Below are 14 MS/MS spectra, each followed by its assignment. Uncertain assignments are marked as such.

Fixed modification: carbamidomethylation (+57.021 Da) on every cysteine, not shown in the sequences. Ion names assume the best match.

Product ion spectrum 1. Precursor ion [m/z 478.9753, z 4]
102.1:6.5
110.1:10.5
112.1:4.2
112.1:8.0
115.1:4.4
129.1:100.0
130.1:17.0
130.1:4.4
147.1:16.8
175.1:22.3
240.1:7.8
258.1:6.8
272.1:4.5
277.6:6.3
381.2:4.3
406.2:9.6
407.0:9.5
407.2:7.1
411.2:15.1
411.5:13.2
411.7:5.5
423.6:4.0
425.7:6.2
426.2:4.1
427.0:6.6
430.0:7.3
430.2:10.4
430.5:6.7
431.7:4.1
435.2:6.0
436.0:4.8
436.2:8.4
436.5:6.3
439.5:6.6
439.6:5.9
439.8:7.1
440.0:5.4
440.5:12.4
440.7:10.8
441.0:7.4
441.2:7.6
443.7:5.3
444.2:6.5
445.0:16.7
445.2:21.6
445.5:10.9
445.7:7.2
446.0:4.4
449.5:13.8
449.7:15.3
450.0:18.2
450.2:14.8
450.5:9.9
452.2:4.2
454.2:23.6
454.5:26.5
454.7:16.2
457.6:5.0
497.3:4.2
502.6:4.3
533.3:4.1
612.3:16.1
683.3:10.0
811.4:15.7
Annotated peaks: -
Likeliest peptide: no reliable match

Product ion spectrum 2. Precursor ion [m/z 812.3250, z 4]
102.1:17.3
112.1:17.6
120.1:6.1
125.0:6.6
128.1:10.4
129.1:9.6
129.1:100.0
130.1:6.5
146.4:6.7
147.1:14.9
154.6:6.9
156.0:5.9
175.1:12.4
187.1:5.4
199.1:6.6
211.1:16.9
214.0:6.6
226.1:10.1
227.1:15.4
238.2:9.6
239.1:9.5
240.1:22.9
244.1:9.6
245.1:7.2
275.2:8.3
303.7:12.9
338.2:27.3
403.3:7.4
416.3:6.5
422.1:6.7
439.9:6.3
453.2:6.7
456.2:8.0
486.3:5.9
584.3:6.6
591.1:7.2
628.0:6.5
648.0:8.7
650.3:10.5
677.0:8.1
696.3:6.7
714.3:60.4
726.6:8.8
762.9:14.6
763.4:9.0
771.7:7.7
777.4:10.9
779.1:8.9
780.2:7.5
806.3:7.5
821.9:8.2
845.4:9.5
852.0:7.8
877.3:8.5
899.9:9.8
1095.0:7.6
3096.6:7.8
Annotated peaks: -
Likeliest peptide: no peptide assigned

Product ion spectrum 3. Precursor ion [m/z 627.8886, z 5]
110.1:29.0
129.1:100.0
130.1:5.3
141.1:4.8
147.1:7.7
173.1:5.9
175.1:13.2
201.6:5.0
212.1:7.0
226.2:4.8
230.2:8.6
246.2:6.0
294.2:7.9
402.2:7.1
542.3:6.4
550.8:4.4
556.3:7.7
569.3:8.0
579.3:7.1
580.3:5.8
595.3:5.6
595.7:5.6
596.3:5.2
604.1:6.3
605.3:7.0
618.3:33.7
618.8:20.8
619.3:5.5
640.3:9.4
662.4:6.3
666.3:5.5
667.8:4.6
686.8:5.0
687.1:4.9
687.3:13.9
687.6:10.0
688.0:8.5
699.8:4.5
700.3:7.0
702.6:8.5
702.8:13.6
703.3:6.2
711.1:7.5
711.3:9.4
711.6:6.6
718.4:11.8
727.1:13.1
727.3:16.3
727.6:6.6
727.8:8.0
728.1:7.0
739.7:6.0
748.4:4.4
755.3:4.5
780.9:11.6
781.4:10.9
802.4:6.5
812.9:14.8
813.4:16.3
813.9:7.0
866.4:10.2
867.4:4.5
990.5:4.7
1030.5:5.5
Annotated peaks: -
Likeliest peptide: no peptide assigned

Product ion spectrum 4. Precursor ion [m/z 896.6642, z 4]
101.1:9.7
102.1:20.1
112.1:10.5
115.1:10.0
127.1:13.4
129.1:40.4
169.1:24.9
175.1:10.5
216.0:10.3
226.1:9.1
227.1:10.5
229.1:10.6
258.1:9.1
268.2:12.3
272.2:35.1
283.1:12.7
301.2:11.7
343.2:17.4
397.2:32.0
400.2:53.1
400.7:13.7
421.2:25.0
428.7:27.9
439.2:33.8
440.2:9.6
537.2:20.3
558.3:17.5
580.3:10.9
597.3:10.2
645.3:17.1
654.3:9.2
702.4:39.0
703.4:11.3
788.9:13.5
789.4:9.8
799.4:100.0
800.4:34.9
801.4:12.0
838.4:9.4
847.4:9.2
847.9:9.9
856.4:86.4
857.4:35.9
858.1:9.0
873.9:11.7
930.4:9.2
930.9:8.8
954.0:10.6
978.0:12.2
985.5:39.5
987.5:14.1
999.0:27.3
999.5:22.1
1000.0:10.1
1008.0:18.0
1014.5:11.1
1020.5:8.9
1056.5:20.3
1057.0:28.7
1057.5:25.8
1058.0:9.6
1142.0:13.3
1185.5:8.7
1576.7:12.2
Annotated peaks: -
Likeliest peptide: no peptide assigned

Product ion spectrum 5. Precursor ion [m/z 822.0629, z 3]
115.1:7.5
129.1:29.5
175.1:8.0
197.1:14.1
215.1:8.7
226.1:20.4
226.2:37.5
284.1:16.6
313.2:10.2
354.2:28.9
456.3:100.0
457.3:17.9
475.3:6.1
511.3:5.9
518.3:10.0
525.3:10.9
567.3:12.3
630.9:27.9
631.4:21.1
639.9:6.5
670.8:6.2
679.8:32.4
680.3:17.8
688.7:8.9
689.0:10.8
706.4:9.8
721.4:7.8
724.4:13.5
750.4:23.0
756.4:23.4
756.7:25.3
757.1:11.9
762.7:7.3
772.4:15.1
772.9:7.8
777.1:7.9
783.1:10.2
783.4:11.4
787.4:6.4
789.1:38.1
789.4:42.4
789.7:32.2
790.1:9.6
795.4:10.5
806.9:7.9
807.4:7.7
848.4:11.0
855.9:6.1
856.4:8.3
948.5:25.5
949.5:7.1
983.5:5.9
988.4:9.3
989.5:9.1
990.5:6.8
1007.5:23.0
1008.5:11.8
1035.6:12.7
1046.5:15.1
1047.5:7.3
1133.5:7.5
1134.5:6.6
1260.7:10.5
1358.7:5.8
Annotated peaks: -
Likeliest peptide: no peptide assigned

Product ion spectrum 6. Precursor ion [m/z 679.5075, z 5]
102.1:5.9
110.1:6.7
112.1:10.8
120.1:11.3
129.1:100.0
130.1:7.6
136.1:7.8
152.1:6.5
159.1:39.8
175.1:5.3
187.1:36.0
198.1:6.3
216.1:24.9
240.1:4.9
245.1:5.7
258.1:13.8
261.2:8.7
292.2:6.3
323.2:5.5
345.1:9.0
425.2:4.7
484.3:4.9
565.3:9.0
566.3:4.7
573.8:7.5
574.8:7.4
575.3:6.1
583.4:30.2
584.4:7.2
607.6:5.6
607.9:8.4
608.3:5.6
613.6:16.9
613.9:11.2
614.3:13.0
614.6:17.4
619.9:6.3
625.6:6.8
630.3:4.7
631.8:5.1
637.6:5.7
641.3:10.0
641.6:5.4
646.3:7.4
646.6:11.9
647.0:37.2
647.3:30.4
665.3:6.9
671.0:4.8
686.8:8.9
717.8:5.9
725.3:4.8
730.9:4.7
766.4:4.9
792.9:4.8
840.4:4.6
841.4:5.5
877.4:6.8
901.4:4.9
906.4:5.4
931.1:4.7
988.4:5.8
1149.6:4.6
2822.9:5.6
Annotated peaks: -
Likeliest peptide: none found

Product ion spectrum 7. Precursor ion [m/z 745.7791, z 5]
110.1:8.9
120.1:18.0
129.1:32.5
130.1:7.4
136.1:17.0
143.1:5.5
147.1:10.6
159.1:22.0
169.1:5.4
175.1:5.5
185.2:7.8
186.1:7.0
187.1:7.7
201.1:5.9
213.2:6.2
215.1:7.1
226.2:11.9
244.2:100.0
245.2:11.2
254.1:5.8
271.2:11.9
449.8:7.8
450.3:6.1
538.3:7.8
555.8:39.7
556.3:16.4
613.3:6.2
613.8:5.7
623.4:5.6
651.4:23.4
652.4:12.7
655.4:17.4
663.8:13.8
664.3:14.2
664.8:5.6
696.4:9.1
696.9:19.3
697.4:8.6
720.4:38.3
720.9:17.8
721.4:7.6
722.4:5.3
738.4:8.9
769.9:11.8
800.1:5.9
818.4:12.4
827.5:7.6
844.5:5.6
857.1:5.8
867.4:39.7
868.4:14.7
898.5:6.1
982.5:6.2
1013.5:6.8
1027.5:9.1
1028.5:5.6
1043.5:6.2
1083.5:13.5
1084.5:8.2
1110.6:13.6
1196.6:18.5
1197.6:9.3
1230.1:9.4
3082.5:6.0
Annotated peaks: -
Likeliest peptide: none found

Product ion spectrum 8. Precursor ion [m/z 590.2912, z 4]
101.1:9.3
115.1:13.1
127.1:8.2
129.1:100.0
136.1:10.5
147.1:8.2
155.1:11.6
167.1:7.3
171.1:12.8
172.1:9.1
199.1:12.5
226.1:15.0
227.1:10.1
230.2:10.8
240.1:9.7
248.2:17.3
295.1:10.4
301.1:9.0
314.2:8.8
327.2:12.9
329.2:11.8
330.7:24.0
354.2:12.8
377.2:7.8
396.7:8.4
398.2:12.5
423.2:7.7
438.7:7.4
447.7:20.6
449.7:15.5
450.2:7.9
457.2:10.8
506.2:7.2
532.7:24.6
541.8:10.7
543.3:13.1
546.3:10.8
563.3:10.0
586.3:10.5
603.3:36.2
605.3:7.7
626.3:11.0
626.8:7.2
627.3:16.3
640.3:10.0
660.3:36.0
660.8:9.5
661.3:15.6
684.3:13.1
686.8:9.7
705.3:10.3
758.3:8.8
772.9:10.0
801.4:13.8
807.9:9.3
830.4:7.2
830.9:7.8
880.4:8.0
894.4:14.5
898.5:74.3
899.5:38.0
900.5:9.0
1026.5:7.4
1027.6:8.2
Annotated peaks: -
Likeliest peptide: no confident match

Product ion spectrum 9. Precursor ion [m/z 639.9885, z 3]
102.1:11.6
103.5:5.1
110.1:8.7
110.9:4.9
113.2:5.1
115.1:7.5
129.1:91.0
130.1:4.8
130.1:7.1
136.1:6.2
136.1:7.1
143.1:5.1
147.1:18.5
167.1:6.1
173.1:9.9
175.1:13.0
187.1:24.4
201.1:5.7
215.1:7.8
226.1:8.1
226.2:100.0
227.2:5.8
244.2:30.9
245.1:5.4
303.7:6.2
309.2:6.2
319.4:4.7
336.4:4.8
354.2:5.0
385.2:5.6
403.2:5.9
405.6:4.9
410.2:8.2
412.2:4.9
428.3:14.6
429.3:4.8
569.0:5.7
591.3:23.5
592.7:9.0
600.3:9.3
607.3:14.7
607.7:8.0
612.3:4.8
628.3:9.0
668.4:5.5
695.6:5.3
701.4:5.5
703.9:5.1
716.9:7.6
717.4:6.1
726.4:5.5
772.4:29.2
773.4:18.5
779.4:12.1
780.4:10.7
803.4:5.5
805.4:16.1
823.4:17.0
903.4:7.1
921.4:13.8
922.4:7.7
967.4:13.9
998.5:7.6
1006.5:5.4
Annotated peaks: -
Likeliest peptide: unassigned

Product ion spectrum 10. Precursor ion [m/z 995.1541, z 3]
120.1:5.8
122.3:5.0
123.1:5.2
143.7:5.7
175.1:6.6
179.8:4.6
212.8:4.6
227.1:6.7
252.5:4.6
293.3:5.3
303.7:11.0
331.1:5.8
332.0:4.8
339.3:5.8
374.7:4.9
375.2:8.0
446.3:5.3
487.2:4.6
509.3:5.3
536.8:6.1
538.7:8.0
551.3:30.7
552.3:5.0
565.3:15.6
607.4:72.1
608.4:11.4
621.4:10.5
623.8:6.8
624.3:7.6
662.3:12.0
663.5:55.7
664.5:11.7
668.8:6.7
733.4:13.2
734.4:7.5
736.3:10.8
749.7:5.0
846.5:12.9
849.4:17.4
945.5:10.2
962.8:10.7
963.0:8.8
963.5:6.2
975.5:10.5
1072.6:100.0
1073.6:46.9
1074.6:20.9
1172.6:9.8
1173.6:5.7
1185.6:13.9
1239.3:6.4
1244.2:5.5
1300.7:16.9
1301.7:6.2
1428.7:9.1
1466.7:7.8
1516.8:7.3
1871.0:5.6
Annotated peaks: -
Likeliest peptide: unknown

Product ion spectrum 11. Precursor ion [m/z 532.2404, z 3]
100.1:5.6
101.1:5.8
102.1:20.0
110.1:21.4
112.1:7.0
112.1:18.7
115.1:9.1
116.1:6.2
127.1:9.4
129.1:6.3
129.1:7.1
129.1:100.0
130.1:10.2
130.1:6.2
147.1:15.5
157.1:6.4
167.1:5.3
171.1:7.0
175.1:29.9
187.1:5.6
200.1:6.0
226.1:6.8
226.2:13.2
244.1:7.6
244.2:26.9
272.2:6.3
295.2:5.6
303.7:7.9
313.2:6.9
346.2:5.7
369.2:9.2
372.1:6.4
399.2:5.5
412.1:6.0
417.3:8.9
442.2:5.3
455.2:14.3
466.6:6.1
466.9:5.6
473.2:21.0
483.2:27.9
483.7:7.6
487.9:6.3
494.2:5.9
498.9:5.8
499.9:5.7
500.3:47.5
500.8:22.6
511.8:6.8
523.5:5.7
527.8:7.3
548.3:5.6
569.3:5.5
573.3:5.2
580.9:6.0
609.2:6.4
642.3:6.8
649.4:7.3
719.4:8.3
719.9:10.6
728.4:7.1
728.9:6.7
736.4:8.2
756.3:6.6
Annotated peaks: -
Likeliest peptide: not identified

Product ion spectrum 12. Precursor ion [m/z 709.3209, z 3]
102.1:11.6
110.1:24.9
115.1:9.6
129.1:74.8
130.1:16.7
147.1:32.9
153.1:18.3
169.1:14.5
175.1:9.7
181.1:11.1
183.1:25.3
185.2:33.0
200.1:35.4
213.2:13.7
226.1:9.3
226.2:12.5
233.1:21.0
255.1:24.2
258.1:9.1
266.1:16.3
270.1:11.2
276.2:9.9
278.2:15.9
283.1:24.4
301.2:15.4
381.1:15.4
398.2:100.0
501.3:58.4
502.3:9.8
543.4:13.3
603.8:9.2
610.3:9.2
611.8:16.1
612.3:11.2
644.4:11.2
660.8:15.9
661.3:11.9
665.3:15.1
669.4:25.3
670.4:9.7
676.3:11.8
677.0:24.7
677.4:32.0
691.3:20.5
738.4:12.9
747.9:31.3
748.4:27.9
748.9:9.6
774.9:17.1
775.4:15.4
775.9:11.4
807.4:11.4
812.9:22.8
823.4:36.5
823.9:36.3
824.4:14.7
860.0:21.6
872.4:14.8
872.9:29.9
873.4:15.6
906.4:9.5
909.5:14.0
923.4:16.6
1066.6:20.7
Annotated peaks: -
Likeliest peptide: unassigned

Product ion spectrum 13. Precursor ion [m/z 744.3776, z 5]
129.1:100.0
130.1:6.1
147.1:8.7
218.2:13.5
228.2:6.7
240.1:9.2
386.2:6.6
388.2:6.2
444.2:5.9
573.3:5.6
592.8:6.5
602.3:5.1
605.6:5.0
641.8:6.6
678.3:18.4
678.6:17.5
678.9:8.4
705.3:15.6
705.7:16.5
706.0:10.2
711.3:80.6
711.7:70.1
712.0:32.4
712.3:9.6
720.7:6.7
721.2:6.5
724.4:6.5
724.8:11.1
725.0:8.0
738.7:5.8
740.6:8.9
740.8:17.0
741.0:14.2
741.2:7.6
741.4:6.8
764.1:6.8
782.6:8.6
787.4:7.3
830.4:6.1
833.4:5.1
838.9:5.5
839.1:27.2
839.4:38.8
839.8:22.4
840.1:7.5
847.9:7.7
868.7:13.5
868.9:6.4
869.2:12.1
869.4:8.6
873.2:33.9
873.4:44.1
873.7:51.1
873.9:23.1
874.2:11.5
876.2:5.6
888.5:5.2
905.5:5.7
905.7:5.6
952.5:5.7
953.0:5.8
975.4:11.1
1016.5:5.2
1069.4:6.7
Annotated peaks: -
Likeliest peptide: none found

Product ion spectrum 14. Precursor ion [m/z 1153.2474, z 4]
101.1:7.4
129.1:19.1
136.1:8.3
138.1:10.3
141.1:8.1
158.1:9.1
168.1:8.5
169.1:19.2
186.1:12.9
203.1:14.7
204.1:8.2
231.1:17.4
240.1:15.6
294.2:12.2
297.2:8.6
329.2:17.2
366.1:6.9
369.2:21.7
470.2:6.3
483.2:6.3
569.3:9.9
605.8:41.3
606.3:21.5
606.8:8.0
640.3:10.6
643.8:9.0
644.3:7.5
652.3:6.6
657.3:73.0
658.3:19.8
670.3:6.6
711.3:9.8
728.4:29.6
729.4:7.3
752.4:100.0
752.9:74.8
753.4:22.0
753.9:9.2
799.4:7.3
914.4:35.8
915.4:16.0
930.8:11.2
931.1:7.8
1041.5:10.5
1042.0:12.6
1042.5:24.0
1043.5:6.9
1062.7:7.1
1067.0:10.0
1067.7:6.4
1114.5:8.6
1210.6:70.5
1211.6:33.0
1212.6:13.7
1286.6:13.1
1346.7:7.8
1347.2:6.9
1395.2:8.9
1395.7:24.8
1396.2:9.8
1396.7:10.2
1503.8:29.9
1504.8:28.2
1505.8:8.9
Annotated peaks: -
Likeliest peptide: no confident match

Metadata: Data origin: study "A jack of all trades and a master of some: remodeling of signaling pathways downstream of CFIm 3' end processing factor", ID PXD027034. The biological material was derived from Homo sapiens. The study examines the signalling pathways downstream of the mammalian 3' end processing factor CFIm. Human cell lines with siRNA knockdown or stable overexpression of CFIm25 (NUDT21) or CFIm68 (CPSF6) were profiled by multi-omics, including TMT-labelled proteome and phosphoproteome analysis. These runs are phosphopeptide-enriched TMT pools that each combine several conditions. MS instrument: Q Exactive HF. Fragment masses are of low resolution, good to about 0.5 m/z.